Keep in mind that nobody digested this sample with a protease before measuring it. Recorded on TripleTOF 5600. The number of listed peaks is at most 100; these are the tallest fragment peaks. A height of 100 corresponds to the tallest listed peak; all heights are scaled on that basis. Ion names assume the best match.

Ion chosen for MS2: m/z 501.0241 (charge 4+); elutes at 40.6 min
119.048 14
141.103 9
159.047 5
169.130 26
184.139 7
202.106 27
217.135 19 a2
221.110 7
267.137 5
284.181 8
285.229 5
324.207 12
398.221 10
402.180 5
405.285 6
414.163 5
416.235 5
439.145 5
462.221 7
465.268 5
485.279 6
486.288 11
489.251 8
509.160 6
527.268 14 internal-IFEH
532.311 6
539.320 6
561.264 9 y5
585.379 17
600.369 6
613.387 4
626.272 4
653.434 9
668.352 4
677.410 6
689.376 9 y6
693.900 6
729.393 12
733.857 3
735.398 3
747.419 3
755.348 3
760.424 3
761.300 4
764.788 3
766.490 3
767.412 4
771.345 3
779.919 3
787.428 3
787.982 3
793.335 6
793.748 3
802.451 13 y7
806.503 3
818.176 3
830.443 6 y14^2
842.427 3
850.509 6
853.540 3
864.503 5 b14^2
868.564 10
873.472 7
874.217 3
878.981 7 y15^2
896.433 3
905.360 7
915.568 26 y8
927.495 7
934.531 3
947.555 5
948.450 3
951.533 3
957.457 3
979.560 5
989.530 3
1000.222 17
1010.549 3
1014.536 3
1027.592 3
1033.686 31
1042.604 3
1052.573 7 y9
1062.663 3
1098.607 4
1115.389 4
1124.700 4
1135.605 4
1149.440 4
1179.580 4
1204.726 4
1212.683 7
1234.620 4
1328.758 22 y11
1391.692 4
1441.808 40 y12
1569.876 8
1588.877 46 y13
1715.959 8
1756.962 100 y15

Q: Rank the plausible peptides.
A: IMPAFIFEHIIKRMAPS
Confidence: high

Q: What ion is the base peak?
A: The peak at m/z 1756.962 is the ion y15, which here means the last 15 residues (PAFIFEHIIKRMAPS), charge 1+.

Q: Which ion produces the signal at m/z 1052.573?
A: For m/z 1052.573, the assignment is y9: the last 9 residues (HIIKRMAPS), charge 1+.

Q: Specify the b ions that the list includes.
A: b14.